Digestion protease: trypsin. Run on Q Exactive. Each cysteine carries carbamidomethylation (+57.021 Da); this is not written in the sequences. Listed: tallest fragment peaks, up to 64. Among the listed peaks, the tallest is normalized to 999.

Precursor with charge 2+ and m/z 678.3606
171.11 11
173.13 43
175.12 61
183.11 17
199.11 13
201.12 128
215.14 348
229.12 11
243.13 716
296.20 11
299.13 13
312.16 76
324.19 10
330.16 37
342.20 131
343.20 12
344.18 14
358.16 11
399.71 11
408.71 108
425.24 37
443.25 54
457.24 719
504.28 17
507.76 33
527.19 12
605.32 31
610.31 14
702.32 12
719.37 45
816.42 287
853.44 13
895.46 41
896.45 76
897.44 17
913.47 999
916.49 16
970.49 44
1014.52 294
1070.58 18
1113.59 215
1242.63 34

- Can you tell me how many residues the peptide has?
  The peptide is 12 residues long.

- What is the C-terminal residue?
  It is arginine (R).

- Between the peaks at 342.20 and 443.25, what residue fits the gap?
  Gap: 101.05 | Match: threonine (T) | Residue mass: 101.05

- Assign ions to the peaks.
  171.11 int. TP-CO; 173.13 int. VT-CO; 175.12 y1; 183.11 int. VT-H2O; 199.11 int. TP; 201.12 int. VT; 215.14 a2; 229.12 int. EV; 243.13 b2; 312.16 int. EVT-H2O; 324.19 b3-H2O; 330.16 int. EVT; 342.20 b3; 399.71 y7-H2O++; 408.71 y7++; 425.24 b4-H2O; 443.25 b4; 457.24 y8++; 504.28 y4; 507.76 y9++; 605.32 y5; 719.37 y6; 816.42 y7; 895.46 y8-H2O; 896.45 y8-NH3; 913.47 y8; 1014.52 y9; 1113.59 y10; 1242.63 y11

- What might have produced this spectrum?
  IEVTPPNTTVER
P(correct): 0.99

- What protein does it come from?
  ATP-dependent RNA helicase RhlE (rhlE, Q9I689), residues 212 to 223.

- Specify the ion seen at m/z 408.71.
  m/z 408.71 is assigned as y7++, that is, the last 7 residues (PNTTVER), charge 2+.

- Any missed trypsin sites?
  No missed sites.